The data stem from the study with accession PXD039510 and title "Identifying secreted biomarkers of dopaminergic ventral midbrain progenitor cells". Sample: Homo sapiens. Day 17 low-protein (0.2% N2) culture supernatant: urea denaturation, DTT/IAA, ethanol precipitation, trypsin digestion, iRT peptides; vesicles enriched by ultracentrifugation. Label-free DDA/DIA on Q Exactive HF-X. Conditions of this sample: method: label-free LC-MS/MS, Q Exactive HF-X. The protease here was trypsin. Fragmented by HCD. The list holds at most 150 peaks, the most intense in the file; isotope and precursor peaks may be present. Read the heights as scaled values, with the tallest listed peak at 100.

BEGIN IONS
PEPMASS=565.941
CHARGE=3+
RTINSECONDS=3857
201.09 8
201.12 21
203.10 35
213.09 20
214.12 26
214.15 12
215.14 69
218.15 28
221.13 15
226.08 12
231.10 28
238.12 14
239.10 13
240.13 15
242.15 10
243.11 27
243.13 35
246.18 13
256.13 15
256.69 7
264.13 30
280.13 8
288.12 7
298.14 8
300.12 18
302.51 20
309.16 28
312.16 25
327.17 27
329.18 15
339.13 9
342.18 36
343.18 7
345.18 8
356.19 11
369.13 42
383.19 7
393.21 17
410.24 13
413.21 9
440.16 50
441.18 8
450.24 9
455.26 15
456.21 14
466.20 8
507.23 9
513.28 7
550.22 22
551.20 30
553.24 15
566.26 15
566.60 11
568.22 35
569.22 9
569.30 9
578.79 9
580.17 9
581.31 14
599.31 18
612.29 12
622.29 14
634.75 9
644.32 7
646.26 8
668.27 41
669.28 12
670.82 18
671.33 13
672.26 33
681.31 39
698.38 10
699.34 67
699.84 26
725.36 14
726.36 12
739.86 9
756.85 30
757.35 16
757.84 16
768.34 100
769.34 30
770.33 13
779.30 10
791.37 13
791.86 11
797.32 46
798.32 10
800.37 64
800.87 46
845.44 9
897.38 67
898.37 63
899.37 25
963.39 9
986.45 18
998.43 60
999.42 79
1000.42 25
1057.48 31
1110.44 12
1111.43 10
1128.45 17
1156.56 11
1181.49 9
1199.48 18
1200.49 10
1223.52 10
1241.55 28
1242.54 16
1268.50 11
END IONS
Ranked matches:
* VNQIGSVTESLQAC(cys)K (75%)
* VNQIGSVTESIQAC(cys)K (15%)
The sequence fits with Ile and with Leu.
Peak labels, assuming the first:
- y2, 369.13
- y3, 440.16
- y4, 568.22
- y5, 681.31
- y6, 768.34
- y7, 897.38
- y8, 998.43
- y11, 1241.55
- b2, 214.12
- b3, 342.18
- b4, 455.26
- b6, 599.31
- b7, 698.38
- y4-NH3, 551.20
- b6-H2O, 581.31
- int(SLQ), 329.18
- int(NQI), 356.19
- int(NQIG), 413.21
- y6+i, 769.34
- y6+2i, 770.33
- y11+i, 1242.54